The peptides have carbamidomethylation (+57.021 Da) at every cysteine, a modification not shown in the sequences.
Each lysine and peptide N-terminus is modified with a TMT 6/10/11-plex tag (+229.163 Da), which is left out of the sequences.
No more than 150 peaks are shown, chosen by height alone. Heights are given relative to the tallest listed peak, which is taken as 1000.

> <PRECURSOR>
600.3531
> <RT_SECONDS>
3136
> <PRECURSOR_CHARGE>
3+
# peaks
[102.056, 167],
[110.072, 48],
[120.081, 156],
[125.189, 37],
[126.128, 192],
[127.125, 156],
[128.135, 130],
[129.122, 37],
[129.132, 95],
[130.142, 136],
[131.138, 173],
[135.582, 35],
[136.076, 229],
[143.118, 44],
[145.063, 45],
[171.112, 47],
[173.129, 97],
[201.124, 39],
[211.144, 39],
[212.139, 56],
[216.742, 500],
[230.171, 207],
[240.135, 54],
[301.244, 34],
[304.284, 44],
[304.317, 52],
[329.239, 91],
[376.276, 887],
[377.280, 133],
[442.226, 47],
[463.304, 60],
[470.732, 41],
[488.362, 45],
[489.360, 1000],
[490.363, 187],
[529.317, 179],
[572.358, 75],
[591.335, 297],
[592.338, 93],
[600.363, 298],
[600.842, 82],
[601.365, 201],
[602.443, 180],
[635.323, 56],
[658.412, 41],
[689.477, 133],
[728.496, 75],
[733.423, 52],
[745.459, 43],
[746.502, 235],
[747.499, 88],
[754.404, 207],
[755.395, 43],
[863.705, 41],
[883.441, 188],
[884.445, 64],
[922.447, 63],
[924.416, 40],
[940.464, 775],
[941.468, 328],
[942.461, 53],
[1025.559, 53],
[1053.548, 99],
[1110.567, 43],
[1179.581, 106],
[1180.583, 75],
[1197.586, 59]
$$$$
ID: VFDYEGLGSLLK
Conf.: 0.99
Formula: C79[13C]8H137N15[15N]2O23
Monoisotopic mass: 1798.0282 Da
Intensity explained: 75%
Backbone bonds with an ion: 10 of 11
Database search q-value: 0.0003
Protein: Dedicator of cytokinesis 5 (Dock5, A0A8I5ZK89)
Residues: 1332-1343
Protein's organism: Rattus norvegicus
Order not shown by the fragments: F2-D3
Labelled peaks:
| m/z | ion |
|---|---|
| 102.056 | E immonium |
| 120.081 | F immonium |
| 126.128 | reporter |
| 127.125 | reporter |
| 128.135 | reporter |
| 129.132 | reporter |
| 130.142 | reporter |
| 131.138 | reporter |
| 136.076 | Y immonium |
| 143.118 | internal-GL-CO |
| 145.063 | internal-GS |
| 171.112 | internal-GL |
| 173.129 | internal-SL-CO |
| 201.124 | internal-SL |
| 230.171 | intact tag |
| 301.244 | a1 |
| 329.239 | b1 |
| 376.276 | y1 |
| 377.280 | y1 isotope |
| 489.360 | y2 |
| 490.363 | y2 isotope |
| 591.335 | b3 |
| 592.338 | b3 isotope |
| 602.443 | y3 |
| 689.477 | y4 |
| 746.502 | y5 |
| 747.499 | y5 isotope |
| 754.404 | b4 |
| 883.441 | b5 |
| 884.445 | b5 isotope |
| 922.447 | b6-H2O |
| 940.464 | b6 |
| 941.468 | b6 isotope |
| 1025.559 | a7 |
| 1053.548 | b7 |
| 1110.567 | b8 |
| 1179.581 | b9-H2O |
| 1180.583 | b9-H2O isotope |

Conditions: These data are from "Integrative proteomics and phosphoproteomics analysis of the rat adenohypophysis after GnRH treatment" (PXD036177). organism=Rattus norvegicus. Sample details: material: adenohypophysis; multiplexed conditions: negative control and GnRH (gonadorelin) treated. The sample was digested using trypsin. Run on Q Exactive HF, fragmented with HCD.